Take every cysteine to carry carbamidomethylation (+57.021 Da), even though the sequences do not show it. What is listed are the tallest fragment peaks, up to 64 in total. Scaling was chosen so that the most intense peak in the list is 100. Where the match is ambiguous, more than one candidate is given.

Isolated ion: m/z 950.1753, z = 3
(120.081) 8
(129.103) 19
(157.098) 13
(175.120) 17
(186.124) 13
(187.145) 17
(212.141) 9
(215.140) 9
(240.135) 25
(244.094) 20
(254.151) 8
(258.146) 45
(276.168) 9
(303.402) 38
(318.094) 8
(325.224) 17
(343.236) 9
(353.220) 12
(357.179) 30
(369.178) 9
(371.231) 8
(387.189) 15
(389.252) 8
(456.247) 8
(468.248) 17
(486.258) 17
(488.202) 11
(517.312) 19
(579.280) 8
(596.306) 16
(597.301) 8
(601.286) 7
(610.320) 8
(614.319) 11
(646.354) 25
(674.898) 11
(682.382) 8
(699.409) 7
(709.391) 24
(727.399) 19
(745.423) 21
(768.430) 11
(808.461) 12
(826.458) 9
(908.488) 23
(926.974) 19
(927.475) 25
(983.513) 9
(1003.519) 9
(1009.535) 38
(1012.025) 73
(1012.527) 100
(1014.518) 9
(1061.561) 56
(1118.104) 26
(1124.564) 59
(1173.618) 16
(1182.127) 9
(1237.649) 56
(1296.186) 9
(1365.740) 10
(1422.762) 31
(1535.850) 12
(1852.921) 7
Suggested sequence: VGTLDQLVGLSDDLGKLDTYVEQITR
Posterior probability: 0.99
Mods: none; Calculated monoisotopic mass: 2847.4866 Da; Mass error: +6.1 ppm; Explained intensity: 87%; Backbone bonds with an ion: 22 of 25; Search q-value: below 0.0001; Species: Drosophila melanogaster; Residues whose order the peaks leave open: V1-G2, S11-D13
Interpreted peaks:
| m/z | ion |
|---|---|
| 129.103 | a2 |
| 157.098 | b2 |
| 175.120 | y1 |
| 186.124 | y3-H2O++ |
| 187.145 | internal TL-CO |
| 215.140 | internal TL |
| 240.135 | b3-H2O |
| 244.094 | internal DQ |
| 258.146 | b3 |
| 276.168 | y2 |
| 318.094 | internal SDD |
| 343.236 | a4 |
| 353.220 | b4-H2O |
| 357.179 | internal LDQ |
| 371.231 | b4 |
| 387.189 | internal GTLD |
| 389.252 | y3 |
| 456.247 | internal DQLV |
| 468.248 | b5-H2O |
| 486.258 | b5 |
| 517.312 | y4 |
| 596.306 | b6-H2O |
| 610.320 | y10-H2O++ |
| 614.319 | b6 |
| 646.354 | y5 |
| 699.409 | a7 |
| 709.391 | b7-H2O |
| 727.399 | b7 |
| 745.423 | y6 |
| 768.430 | y13++ |
| 808.461 | b8-H2O |
| 908.488 | y7 |
| 926.974 | y16++ |
| 927.475 | y16++ M+1 |
| 983.513 | y17++ |
| 1003.519 | y18-NH3++ |
| 1009.535 | y8 |
| 1012.025 | y18++ |
| 1012.527 | y18++ M+1 |
| 1061.561 | y19++ |
| 1118.104 | y20++ |
| 1124.564 | y9 |
| 1173.618 | y21-NH3++ |
| 1182.127 | y21++ |
| 1237.649 | y10 |
| 1296.186 | y23++ |
| 1365.740 | y11 |
| 1422.762 | y12 |
| 1535.850 | y13 |
| 1852.921 | y16 |

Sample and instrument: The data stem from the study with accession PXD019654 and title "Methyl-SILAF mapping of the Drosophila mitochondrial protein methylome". The biological source of the sample is Drosophila melanogaster. The digest was prepared with trypsin. These are HCD spectra.